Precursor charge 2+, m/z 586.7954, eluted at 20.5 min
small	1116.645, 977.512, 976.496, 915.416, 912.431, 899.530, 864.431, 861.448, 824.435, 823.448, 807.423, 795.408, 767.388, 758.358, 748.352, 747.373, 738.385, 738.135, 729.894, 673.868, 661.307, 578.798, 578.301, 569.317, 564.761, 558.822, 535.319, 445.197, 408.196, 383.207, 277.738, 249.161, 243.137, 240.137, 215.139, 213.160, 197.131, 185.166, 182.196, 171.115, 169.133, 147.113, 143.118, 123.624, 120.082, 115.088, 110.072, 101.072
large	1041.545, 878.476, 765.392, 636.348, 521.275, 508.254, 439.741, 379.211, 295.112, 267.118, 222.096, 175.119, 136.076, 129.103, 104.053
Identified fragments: y1 175.119, y3 379.211, y4 508.254, y5 636.348, y6 765.392, y7 878.476, y7^2 439.741, y8 1041.545, y8^2 521.275, b2 295.112, b3 408.196, y6-H2O 747.373, y7-NH3 861.448, a2 267.118, M immonium 104.053, F immonium 120.082, Y immonium 136.076
Possible identities: {"MYLEKEGFR": "99%"}
Modifications: none | Molecular formula: C53H81N13O15S | Calculated monoisotopic mass: 1171.5696 Da | Intensity explained: 62% | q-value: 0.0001 | Source protein: Stage 0 sporulation protein A homolog (GFC01_02775, A0A6N7INK1) | Position in protein: 19-27 | Residues whose order the peaks leave open: G7-F8

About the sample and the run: This one is from Desulfofundulus sp. TPOSR. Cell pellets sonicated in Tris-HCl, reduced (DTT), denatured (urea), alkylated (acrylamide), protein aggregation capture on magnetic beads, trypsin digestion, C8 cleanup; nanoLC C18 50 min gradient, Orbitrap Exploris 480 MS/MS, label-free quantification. Experimental condition: strain: TPOSR (DSM 110707); genome: GCF_011393055.1; material: cells; treatment: lactate (20 mM) as electron donor; time: mid-exponential phase. The digestion used trypsin. Instrument = Orbitrap Exploris 480; fragmentation = HCD.